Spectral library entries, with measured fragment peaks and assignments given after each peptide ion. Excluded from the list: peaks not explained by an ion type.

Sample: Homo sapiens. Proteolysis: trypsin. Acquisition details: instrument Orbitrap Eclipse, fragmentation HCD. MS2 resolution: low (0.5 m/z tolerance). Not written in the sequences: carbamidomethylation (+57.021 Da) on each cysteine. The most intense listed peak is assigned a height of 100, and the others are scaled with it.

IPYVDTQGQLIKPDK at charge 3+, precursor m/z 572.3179
136.1 57 imm Y
147.2 42 y1
193.1 27 b2-H2O
262.2 22 y2
359.2 50 y3
412.4 22 y7-H2O++
487.4 38 y4
535.0 100 y14+++
564.4 69 y10++
621.8 26 y11++
662.5 23 y12-H2O++
671.5 64 y12++
713.6 43 y6
714.4 21 y6 iso1
753.1 91 y13++
801.6 49 y14++
898.6 38 y8
Match probability: 0.99